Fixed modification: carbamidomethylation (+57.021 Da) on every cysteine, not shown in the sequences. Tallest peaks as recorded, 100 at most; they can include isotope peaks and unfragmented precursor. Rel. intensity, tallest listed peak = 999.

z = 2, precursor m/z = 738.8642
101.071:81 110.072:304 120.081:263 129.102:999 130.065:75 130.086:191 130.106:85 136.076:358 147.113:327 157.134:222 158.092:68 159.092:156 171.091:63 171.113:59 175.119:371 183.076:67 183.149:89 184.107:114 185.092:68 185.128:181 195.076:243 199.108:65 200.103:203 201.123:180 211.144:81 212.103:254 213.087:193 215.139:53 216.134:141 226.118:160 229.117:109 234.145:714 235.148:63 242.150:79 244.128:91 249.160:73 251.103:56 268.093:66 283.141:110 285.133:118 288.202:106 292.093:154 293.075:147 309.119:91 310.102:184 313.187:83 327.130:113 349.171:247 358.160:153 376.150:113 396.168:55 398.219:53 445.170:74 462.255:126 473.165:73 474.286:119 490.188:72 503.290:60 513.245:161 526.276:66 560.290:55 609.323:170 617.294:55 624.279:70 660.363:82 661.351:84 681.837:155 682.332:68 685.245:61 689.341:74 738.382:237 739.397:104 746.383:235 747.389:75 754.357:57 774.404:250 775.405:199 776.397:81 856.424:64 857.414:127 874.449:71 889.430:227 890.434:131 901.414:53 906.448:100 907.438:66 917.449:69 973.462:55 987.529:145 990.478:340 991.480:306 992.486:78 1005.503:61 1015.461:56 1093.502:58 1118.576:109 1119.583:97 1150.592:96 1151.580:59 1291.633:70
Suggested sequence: NPDYLQHFIDSK
Confidence: very likely
Modified residues: none; Calculated mass: 1475.7045 Da; Intensity explained: 48%; Bond coverage: 11 of 11; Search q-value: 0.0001; Protein match: Benzoate 4-monooxygenase cytochrome P450 (NCU06327, V5IQ66); Taxon: Neurospora crassa; Measured neutral mass: 1475.714 Da
Matched peaks: 101.071 Imm-Q, 110.072 Imm-H, 120.081 Imm-F, 129.102 y1-H2O, 130.086 y1-NH3, 130.106 y1-H2O iso1, 136.076 Imm-Y, 147.113 y1, 184.107 a2, 195.076 b2-NH3, 212.103 b2, 216.134 y2-H2O, 234.145 y2, 235.148 y2 iso1, 309.119 b3-H2O, 310.102 b3-NH3, 327.130 b3, 349.171 y3, 376.150 PDY internal, 398.219 HFI internal, 462.255 y4, 473.165 b4-NH3, 490.188 b4, 513.245 HFID internal, 526.276 LQHF internal, 609.323 y5, 617.294 PDYLQ internal, 681.837 y11²⁺, 746.383 y6, 747.389 y6 iso1, 754.357 PDYLQH internal, 856.424 y7-H2O, 857.414 y7-NH3, 874.449 y7, 987.529 y8, 1015.461 b8, 1150.592 y9

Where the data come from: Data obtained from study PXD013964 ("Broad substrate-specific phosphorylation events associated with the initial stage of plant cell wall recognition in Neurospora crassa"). organism=Neurospora crassa. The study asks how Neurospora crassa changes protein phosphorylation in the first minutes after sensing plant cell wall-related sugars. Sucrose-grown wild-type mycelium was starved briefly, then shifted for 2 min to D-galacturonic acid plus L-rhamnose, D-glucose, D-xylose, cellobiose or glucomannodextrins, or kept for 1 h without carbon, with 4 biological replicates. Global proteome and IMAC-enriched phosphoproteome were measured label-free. Sample details: strain: FGSC 2489; genotype: wild type; medium: Vogel's salts, pre-grown on 2% sucrose; treatment: glucomannodextrins; dose: 2 mM; time: 2 minute. Proteolysis was carried out with trypsin. The mass spectrometer used for acquisition was Q Exactive.